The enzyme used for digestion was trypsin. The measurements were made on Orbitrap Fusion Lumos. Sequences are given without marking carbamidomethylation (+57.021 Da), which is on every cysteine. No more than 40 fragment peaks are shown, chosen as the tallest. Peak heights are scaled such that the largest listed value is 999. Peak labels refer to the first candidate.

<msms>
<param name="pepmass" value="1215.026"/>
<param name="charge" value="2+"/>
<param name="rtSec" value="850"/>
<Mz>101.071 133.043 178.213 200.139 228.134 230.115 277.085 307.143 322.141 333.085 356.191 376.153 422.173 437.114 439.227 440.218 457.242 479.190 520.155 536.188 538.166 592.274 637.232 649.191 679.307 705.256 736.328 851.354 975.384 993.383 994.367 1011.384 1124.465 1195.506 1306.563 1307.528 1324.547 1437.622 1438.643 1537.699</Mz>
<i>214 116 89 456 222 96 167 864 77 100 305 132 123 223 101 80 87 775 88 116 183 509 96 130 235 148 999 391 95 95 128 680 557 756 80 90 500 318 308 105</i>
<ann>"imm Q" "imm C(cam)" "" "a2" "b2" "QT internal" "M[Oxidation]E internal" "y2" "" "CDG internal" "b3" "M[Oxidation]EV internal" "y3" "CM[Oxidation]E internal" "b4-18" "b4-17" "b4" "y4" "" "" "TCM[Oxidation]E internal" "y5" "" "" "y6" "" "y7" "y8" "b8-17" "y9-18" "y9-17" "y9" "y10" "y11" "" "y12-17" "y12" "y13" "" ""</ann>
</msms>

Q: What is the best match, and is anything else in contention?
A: NLQTCM[Oxidation]EVLEALCDGSLGDCK (confidence 0.99)

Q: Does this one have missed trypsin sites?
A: The peptide contains none.

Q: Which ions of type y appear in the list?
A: y2, y3, y4, y5, y6, y7, y8, y9, y10, y11, y12 and y13.